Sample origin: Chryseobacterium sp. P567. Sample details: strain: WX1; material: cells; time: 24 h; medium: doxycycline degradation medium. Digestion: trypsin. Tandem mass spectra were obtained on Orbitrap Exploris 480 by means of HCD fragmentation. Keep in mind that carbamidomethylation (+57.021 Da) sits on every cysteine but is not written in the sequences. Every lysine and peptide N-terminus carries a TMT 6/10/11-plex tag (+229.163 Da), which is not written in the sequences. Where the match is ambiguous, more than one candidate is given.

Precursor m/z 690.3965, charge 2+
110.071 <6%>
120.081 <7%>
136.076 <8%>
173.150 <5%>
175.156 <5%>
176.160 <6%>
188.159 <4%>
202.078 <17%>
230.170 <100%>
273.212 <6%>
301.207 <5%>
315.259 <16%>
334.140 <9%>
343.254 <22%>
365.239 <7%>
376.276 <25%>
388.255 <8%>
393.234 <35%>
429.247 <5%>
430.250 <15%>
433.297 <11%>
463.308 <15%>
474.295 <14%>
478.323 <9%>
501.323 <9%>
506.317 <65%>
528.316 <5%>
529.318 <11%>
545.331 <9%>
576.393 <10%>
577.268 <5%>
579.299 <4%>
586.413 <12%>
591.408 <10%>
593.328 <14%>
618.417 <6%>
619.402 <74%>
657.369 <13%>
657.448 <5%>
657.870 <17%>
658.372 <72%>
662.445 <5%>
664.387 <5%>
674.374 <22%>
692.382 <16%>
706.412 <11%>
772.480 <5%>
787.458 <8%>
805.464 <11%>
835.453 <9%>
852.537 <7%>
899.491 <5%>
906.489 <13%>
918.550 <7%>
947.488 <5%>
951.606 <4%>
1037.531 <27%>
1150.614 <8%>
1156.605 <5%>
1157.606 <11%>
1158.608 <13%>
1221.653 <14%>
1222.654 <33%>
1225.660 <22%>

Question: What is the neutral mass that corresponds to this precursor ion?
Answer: 1378.778 Da, the result of (m/z minus 1.00728) times 2.

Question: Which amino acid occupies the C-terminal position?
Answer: Lysine [K].

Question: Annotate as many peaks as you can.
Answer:
- 230.170: tag ion
- 315.259: a1
- 343.254: b1
- 376.276: y1
- 433.297: y2
- 474.295: b2
- 545.331: b3
- 593.328: y3
- 674.374: b4
- 706.412: y4
- 787.458: b5
- 835.453: y5
- 906.489: y6
- 947.488: b6
- 1037.531: y7

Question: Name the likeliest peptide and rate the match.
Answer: IMAELCGK (prob. 99%)

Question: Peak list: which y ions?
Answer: y1, y2, y3, y4, y5, y6 and y7.